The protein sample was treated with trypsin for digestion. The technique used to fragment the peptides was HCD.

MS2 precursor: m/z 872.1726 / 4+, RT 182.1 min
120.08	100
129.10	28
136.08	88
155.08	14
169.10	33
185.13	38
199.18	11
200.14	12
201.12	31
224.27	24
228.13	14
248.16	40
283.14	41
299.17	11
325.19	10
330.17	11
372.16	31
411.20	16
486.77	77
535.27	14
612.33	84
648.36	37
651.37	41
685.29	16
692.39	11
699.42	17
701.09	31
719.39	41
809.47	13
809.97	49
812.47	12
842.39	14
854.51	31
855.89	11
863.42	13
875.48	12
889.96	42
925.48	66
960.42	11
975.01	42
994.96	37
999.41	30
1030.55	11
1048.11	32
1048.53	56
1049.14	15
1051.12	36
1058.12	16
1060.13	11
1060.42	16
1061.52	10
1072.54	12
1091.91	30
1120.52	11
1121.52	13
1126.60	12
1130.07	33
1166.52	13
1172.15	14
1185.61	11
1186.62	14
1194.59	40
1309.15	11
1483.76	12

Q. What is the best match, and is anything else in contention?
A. (-17.03)-QYPANQGQEVEYFVAGTHPYPPGPGVALTADTK (99%)

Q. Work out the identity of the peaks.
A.
- imm F, 120.08
- y1-H2O+, 129.10
- imm Y, 136.08
- internal PG, 155.08
- internal PA, 169.10
- internal AL, 185.13
- internal VAG, 228.13
- y2+, 248.16
- internal PAN, 283.14
- internal PGVA, 325.19
- b3+, 372.16
- internal PANQ, 411.20
- y10++, 486.77
- y5+, 535.27
- y13++, 612.33
- y6+, 648.36
- b6+, 685.29
- y7+, 719.39
- y9+, 875.48
- y18++, 889.96
- y19++, 925.48
- y20++, 975.01
- b9+, 999.41
- y21++, 1048.53
- y12+, 1126.60
- y22++, 1130.07
- y23++, 1194.59
- y15+, 1483.76

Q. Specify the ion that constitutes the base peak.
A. The signal at m/z 120.08 corresponds to imm F, namely the immonium ion of phenylalanine.

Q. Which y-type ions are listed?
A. y2, y5, y6, y7, y9, y10, y12, y13, y15, y18, y19, y20, y21, y22 and y23.